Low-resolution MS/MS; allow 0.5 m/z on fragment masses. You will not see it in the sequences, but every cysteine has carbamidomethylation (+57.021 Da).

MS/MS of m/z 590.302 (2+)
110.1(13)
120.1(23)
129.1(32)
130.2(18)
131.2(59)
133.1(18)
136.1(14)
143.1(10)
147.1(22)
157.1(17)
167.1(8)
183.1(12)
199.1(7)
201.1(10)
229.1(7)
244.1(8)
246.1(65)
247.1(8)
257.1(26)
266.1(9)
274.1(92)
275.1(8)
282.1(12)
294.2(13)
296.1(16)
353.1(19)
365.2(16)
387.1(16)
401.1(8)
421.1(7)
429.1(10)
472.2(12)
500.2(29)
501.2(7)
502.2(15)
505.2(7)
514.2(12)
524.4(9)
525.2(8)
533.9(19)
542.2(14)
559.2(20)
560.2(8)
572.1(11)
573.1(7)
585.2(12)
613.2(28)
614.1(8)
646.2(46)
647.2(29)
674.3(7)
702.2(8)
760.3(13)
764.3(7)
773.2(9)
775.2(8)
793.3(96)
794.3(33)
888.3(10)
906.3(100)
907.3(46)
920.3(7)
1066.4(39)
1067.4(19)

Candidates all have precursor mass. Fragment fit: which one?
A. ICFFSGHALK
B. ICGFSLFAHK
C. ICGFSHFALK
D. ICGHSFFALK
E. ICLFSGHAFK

E
Matches among the b and y ions: 8 for A, 7 for B, 7 for C, 7 for D and 12 for E.

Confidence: high, 99%
Fragment annotation:
mz,ion
110.1,Imm-H
120.1,Imm-F
129.1,y1-H2O+
147.1,y1+
246.1,a2+
274.1,b2+
294.2,y2+
365.2,y3+
387.1,b3+
502.2,y4+
533.9,y9++ or b4+
542.2,y5-NH3+
559.2,y5+
560.2,y5+ iso1
646.2,y6+
775.2,y7-H2O+
793.3,y7+
794.3,y7+ iso1
888.3,y8-H2O+
906.3,y8+
907.3,y8+ iso1
1066.4,y9+
1067.4,y9+ iso1